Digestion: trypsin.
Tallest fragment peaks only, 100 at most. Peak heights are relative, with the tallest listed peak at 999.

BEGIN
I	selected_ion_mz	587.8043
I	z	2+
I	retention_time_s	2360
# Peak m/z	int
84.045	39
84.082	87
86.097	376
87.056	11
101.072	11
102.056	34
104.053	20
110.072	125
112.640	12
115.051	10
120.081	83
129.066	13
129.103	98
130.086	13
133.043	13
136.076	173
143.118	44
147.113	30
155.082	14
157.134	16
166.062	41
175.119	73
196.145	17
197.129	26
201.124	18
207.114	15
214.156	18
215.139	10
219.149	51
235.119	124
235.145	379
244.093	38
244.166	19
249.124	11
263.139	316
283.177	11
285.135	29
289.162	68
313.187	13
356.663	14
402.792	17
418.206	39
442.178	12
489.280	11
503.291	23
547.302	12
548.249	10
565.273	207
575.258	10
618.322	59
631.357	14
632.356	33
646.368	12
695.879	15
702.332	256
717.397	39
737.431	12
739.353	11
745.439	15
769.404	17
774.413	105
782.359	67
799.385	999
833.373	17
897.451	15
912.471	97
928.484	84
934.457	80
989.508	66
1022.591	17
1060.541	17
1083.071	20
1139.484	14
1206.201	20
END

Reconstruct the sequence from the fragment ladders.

The precursor at m/z 587.8043 with charge 2+ has a neutral mass of 1173.594 Da.

The y series goes from the C-terminus, and its starting value is water plus a proton (19.018):
y1 175.119: +156.101 = R
y2 289.162: +114.043 = N
y3 418.206: +129.044 = E
y4 565.273: +147.067 = F
y5 702.332: +137.059 = H
y6 799.385: +97.053 = P
y7 912.471: +113.086 = L/I
Between the last y ion and the whole peptide (MH+): 262.13 = a gap, perhaps V + Y

From these steps alone: [262.13]LPHFENR. Leu and Ile weigh the same, so both are written L.

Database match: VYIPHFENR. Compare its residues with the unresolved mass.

Gap 262.13 -> VY (262.132)
Whole peptide: calculated 1173.593 Da, measured 1173.594.

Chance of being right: 0.99
Peak annotations:
m/z 799.385: y6
m/z 235.145: a2
m/z 86.097: immonium L/I
m/z 263.139: b2
m/z 702.332: y5
m/z 565.273: y4
m/z 136.076: immonium Y
m/z 110.072: immonium H
m/z 235.119: int PH
m/z 912.471: y7
m/z 120.081: immonium F
m/z 175.119: y1
m/z 289.162: y2
m/z 782.359: y6-NH3
m/z 84.045: immonium E-H2O
m/z 418.206: y3
m/z 244.093: int EN
m/z 102.056: immonium E
m/z 285.135: int HF
m/z 87.056: immonium N
m/z 548.249: y4-NH3
Likely also present: VFGPGVENVTR (2+), giving y4 489.280, y5 618.322, y7 774.413, y9 928.484